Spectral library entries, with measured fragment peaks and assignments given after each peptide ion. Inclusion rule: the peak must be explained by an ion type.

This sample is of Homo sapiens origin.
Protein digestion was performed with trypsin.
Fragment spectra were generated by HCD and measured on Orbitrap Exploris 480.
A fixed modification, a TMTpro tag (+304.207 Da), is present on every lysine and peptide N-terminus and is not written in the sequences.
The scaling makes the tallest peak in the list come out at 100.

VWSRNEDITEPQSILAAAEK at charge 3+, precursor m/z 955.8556
451.32 : 100.0 y1
305.21 : 70.8 whole tag
793.47 : 55.4 y5
722.44 : 54.7 y4
651.40 : 50.3 y3
767.90 : 43.1 b10^2
580.36 : 42.1 y2
1534.78 : 40.7 b10
596.31 : 38.7 b7^2
1191.61 : 34.9 b7
295.14 : 31.9 internal PQS-H2O
404.28 : 30.1 b1
1506.79 : 28.0 a10
880.45 : 27.5 b12^2
971.50 : 27.1 b14-H2O^2
924.46 : 25.3 b13^2 isotope
906.56 : 24.9 y6
313.15 : 24.2 internal PQS
914.96 : 20.8 b13-H2O^2
376.29 : 18.7 a1
923.97 : 15.8 b13^2
Match confidence: almost certain